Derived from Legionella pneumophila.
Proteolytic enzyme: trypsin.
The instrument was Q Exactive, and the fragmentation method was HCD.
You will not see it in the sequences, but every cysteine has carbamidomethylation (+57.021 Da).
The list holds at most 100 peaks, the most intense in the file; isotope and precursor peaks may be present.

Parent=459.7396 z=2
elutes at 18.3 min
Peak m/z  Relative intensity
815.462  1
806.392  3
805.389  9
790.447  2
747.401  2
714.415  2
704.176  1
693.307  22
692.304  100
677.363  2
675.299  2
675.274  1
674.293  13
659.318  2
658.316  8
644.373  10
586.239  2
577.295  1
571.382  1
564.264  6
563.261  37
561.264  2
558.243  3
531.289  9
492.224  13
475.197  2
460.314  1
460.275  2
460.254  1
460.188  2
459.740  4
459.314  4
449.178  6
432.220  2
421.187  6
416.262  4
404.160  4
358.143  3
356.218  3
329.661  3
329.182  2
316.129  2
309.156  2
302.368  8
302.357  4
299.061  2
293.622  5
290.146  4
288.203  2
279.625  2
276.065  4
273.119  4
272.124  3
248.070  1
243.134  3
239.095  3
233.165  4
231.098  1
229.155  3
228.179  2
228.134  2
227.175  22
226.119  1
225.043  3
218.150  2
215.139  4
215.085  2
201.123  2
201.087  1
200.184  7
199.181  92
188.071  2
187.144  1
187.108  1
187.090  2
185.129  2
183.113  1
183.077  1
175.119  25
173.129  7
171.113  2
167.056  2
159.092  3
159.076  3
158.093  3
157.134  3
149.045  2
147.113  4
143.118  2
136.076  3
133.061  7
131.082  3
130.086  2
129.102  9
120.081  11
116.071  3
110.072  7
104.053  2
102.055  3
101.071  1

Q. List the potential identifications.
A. LIQ[+0.9840]AAMDR (prob. 0.99)

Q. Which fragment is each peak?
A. Imm-M at 104.053, y1-NH3 at 158.093, y1 at 175.119, a2 at 199.181, a2 13C at 200.184, internal Q[+0.9840]A at 201.087, internal IQ[+0.9840]-CO at 215.139, b2 at 227.175, b2 13C at 228.179, internal IQ[+0.9840] at 243.134, internal Q[+0.9840]AA at 272.124, y2-NH3 at 273.119, y2 at 290.146, b3 at 356.218, y3-NH3 at 404.160, y3 at 421.187, precursor++ at 459.740, y4-NH3 at 475.197, y4 at 492.224, y5 at 563.261, y5 13C at 564.264, y6-H2O at 674.293, y6-NH3 at 675.274, y6-H2O 13C at 675.299, y6 at 692.304, y6 13C at 693.307, y7 at 805.389, y7 13C at 806.392

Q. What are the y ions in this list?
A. y1, y2, y3, y4, y5, y6 and y7.

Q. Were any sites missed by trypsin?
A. Zero missed sites.

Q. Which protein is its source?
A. enoyl-CoA hydratase (JBJ86_02880, A0AAN5PHH2), residues 363 to 370; the same sequence is also encoded elsewhere (other genes: 5).